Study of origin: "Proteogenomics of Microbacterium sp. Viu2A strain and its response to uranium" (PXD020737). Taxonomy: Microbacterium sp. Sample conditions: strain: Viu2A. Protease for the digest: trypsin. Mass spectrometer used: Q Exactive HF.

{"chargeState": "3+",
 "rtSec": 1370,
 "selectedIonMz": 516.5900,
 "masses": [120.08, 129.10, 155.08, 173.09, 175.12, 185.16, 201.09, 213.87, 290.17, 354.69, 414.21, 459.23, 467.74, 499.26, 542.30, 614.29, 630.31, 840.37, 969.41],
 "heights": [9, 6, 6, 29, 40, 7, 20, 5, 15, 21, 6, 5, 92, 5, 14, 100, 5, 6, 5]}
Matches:
1. AEAARDPEEFTRR (confidence 99%)
PTMs: none
Chemical formula: C64H102N22O23
Share of listed intensity explained: 88%
Backbone bonds with an ion: 6 of 12
From protein: Urocanate hydratase (hutU, A0AAJ6ANV2)
Order not shown by the fragments: A1-E2, A3-R5, P7-E8, F10-R12
Peak annotations: y1 175.12 | y4(2+) 290.17 | y5(2+) 354.69 | y7(2+) 467.74 | b2 201.09 | b5 499.26 | b6 614.29 | y7-NH3(2+) 459.23 | y10-NH3(2+) 630.31 | a2 173.09 | AARD internal 414.21 | immonium F 120.08